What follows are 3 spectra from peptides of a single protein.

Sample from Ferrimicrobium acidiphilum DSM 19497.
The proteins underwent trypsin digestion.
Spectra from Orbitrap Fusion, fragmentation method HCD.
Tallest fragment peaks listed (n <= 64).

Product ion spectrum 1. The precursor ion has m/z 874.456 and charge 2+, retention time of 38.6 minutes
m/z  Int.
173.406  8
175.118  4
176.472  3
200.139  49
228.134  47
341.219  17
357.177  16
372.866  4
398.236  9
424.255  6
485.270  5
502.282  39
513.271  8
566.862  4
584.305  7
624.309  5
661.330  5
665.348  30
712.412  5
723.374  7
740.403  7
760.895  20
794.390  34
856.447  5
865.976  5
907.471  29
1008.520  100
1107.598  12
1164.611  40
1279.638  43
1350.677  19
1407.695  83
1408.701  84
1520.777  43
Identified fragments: y1 175.118 | a2 200.139 | b2 228.134 | b3 341.219 | LGAN(+0.98) internal 357.177 | b4 398.236 | y4 502.282 | b6 584.305 | y5 665.348 | b8-17 723.374 | b8 740.403 | y14^2 760.895 | y6 794.390 | y7 907.471 | y8 1008.520 | y9 1107.598 | y10 1164.611 | y11 1279.638 | y12 1350.677 | y13 1407.695 | y13 iso1 1408.701 | y14 1520.777
Rank 1: NILGAN(+0.98)GVTLEYPVMR (0.99)

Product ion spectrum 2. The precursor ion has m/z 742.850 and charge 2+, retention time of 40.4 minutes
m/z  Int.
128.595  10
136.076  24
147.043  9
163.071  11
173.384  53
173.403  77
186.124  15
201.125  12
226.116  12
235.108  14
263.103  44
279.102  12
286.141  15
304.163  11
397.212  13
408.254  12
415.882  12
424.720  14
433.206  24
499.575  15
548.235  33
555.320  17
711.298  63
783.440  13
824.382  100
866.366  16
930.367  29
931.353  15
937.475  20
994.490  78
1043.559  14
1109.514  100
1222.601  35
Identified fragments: imm(Y) 136.076 | a2 235.108 | b2 263.103 | IDG internal 286.141 | y2 304.163 | y3 433.206 | b5 548.235 | y5 711.298 | y6 824.382 | b8 937.475 | y8 994.490 | y9 1109.514 | y10 1222.601
Rank 1: FDIDGLLYDEER (0.99)

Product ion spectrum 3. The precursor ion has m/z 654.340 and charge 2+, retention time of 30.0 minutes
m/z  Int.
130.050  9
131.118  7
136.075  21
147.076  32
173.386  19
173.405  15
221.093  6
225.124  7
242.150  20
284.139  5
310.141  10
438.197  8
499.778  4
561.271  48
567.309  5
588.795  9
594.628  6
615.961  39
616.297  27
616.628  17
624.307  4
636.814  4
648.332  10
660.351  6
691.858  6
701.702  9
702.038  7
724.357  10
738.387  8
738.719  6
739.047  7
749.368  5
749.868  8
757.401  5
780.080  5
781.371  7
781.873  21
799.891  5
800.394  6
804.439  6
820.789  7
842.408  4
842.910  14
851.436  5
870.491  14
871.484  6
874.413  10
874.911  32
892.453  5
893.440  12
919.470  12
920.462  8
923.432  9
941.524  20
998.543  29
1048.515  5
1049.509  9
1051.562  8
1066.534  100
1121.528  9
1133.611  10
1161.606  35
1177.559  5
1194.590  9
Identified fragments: y1-17 130.050 | imm(Y) 136.075 | y1 147.076 | GY internal 221.093 | b2-17 225.124 | b2 242.150 | y2 310.141 | y4 438.197 | b9^2 499.778 | y10-18^2 588.795 | y6 648.332 | b5 660.351 | b6 757.401 | y7 804.439 | b7 870.491 | y8 919.470 | b8 941.524 | b9 998.543 | y9-18 1048.515 | y9-17 1049.509 | y9 1066.534 | a10 1133.611 | b10 1161.606 | y10-17 1177.559 | y10 1194.590
Rank 1: IQFDRPIAGYQ (0.99)

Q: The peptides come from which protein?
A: Acyl-CoA dehydrogenase (mmgC4, A0A0D8FS98).

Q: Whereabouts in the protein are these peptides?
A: FDIDGLLYDEER (12-23), IQFDRPIAGYQ (276-286), NILGANGVTLEYPVMR (343-358).

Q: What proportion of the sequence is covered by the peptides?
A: 39 of the 391 residues, or 10%.